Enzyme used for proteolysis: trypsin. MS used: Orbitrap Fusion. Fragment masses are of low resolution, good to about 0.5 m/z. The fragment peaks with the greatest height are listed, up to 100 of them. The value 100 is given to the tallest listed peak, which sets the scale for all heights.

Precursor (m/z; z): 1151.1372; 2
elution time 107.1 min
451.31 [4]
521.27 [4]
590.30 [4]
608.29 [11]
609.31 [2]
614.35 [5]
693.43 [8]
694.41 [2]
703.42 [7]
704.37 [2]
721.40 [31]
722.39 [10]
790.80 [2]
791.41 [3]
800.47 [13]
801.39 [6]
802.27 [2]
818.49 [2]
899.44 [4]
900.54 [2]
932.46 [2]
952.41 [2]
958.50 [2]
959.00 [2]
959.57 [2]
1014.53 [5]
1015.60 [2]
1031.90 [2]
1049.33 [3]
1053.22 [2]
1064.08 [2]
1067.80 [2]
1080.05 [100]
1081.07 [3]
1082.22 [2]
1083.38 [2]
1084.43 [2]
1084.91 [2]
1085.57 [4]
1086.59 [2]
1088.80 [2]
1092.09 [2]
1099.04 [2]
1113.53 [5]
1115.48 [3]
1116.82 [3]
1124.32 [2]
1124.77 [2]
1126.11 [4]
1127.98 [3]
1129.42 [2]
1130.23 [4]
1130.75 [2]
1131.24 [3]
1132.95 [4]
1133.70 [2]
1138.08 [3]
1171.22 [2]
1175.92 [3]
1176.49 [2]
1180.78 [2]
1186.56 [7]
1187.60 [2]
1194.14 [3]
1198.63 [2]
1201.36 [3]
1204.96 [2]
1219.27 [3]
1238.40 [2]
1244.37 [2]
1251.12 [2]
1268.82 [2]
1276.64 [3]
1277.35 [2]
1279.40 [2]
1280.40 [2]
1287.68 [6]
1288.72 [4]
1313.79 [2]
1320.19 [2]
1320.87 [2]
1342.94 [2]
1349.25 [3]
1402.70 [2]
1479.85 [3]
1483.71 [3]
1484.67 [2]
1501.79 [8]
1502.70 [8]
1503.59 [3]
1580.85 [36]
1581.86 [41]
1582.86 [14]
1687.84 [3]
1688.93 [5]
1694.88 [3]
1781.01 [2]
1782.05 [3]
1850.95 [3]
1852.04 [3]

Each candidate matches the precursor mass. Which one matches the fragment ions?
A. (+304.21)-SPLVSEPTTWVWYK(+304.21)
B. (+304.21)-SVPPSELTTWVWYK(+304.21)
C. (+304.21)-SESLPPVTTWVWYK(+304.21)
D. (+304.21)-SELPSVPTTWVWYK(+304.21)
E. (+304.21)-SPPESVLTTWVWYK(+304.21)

Option C: (+304.21)-SESLPPVTTWVWYK(+304.21). Tally of matched b and y ions: 13 for A, 13 for B, 22 for C, 17 for D and 14 for E.

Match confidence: high, 99%
Peak assignments: [(1581.86, "y10 isotope"), (1580.85, "y10"), (721.40, "b4"), (800.47, "y3 or b5-H2O"), (608.29, "b3"), (722.39, "b4 isotope"), (1502.70, "b11 isotope"), (1501.79, "b11"), (693.43, "a4"), (1186.56, "y6"), (703.42, "b4-H2O"), (1287.68, "y7"), (614.35, "y2"), (1014.53, "b7"), (451.31, "y1"), (1288.72, "y7 isotope"), (899.44, "y4"), (1085.57, "y5"), (521.27, "b2"), (590.30, "b3-H2O"), (1687.84, "b12"), (1850.95, "b13"), (1852.04, "b13 isotope"), (1115.48, "b8"), (1402.70, "b10"), (1015.60, "b7 isotope"), (609.31, "b3 isotope"), (1187.60, "y6 isotope"), (1086.59, "y5 isotope"), (704.37, "b4-H2O isotope"), (900.54, "y4 isotope")]